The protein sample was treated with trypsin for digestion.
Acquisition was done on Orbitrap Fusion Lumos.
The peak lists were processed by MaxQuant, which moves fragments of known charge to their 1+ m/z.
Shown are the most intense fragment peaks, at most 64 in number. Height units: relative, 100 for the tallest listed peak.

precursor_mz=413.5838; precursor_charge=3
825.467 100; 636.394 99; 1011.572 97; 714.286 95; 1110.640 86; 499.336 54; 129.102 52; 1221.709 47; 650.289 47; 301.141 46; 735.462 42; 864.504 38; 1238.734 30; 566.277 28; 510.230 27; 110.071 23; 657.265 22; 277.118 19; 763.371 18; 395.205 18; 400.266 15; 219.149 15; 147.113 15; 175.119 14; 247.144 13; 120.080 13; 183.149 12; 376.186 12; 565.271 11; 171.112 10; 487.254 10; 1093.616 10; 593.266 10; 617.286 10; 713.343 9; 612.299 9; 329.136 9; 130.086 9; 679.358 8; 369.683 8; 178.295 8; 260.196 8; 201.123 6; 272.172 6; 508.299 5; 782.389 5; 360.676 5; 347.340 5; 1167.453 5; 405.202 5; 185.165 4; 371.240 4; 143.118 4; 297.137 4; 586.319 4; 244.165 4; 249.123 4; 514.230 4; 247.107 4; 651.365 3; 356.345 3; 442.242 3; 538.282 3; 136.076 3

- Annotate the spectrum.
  {"147.113": "y1", "244.165": "y2", "400.266": "y3", "499.336": "y4", "636.394": "y5", "735.462": "y6", "864.504": "y7", "1011.572": "y8", "1110.640": "y9", "129.102": "y1-H2O", "130.086": "y1-NH3", "1093.616": "y9-NH3", "487.254": "b4-NH3", "586.319": "b5-NH3", "1238.734": "p", "376.186": "internal VFE", "110.071": "H immonium", "120.080": "F immonium"}

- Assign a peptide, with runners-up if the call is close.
    KVFEVHVRPK	99%